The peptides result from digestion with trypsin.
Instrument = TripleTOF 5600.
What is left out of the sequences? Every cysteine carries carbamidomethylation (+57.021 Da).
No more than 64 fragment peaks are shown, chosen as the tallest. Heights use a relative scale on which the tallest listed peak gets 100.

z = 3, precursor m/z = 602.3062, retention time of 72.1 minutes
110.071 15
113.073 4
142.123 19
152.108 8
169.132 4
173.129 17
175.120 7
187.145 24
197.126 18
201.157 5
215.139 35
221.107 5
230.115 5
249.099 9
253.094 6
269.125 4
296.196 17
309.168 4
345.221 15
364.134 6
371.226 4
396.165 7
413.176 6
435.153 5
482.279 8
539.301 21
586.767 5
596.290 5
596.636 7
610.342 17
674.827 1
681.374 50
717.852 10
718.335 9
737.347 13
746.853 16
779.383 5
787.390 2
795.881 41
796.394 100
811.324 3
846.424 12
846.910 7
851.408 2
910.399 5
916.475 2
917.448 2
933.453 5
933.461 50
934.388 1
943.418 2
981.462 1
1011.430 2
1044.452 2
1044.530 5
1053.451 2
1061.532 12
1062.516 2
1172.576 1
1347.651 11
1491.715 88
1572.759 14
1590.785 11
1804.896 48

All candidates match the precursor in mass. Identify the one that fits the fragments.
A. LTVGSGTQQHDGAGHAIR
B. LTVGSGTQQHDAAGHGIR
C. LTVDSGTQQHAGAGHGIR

Option B.

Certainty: very strong
Explained peaks: imm H at 110.071; y_1 at 175.120; a_2 at 187.145; b_2-H2O at 197.126; b_2 at 215.139; TQ internal at 230.115; HD internal at 253.094; b_3-H2O at 296.196; y_3 at 345.221; b_4 at 371.226; y_4 at 482.279; y_5 at 539.301; parent-NH3^3 at 596.636; y_6 at 610.342; y_7 at 681.374; y_14^2 at 717.852; y_15-H2O^2 at 737.347; y_8-NH3 at 779.383; y_16-NH3^2 at 787.390; y_16^2 at 795.881; y_8 at 796.394; y_17^2 at 846.424; y_9 at 933.461; y_10 at 1061.532; y_11-NH3 at 1172.576; y_13 at 1347.651; y_15 at 1491.715; y_16-H2O at 1572.759; y_16 at 1590.785; parent at 1804.896